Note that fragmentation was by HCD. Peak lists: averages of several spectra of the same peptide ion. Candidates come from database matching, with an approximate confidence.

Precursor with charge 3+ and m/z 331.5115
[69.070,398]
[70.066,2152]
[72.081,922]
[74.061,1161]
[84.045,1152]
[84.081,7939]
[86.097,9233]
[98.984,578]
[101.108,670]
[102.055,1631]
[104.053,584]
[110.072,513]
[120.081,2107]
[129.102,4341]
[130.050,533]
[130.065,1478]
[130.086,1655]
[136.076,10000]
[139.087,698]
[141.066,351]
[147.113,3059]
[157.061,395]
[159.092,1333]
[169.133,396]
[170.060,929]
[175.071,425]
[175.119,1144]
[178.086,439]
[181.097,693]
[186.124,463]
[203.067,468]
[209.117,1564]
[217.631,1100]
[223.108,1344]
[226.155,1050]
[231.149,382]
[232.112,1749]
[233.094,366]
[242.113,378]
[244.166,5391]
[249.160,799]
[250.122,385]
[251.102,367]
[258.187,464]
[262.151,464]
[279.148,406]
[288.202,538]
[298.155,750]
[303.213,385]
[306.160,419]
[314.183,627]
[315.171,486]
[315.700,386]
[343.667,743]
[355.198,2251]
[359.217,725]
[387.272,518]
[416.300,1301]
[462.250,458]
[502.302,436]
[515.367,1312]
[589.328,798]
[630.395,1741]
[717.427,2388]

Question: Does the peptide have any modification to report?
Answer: Modifications to report: none.

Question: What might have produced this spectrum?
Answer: KWFGTEPK (prob. 99%)

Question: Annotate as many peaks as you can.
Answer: 70.07 P immonium; 74.06 y1^2+; 84.05 E-18 immonium; 84.08 K-17 immonium; 101.11 a1; 102.06 E immonium; 120.08 F immonium; 129.10 y1-18; 130.09 y1-17; 147.11 y1; 159.09 W immonium; 226.16 y2-18; 244.17 y2; 298.16 b2-17; 355.20 y3-18; 462.25 b3

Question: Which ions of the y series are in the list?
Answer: y1 and y2.